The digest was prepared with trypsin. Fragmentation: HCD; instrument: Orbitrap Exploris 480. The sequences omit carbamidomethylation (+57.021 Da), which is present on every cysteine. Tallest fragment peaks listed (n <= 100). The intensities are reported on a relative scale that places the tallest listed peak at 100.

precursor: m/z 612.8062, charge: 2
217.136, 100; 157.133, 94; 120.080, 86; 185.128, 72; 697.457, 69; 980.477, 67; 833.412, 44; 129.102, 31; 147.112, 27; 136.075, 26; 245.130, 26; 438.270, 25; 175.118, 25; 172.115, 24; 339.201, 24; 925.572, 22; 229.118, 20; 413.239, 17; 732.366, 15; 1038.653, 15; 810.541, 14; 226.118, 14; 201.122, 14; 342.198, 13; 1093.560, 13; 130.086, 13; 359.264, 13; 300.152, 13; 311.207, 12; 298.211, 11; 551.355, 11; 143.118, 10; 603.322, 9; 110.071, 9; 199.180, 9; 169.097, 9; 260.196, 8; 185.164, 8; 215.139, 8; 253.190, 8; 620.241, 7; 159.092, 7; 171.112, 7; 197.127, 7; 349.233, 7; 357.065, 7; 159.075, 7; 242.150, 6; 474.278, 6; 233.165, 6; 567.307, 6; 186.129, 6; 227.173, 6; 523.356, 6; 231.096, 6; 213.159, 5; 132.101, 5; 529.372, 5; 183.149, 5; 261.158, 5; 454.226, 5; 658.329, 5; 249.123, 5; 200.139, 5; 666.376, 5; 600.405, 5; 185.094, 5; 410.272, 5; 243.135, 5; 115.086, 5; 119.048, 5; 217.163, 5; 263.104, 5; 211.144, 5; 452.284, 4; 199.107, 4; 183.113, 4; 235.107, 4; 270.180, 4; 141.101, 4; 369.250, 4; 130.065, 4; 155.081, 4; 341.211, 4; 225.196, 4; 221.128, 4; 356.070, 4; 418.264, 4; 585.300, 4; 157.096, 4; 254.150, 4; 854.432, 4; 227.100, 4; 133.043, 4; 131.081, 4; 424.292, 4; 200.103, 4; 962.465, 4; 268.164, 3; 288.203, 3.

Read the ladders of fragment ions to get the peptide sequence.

The precursor sits at m/z 612.8062 with charge 2+, so the neutral mass is 1223.598 Da.

The y ions, taken from the C-terminus, build up from water plus a proton (19.018):
y1 175.118: +156.100 = R
y2 288.203: +113.085 = L/I
y3 474.278: +186.075 = W
y4 603.322: +129.044 = E
y5 732.366: +129.044 = E
y6 833.412: +101.046 = T
y7 980.477: +147.065 = F
y8 1093.560: +113.083 = L/I
MH+ - last y ion: 131.05 = M

The matching sequence is MLFTEEWLR, which has a calculated mass of 1223.601 Da. Caveat: nothing in these steps tells L from I.

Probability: 99%
Ions assigned: 217.14 [a2] | 120.08 [imm. F] | 980.48 [y7] | 833.41 [y6] | 245.13 [b2] | 175.12 [y1] | 732.37 [y5] | 1093.56 [y8] | 603.32 [y4] | 159.09 [imm. W] | 474.28 [y3] | 962.47 [y7-H2O] | 288.20 [y2]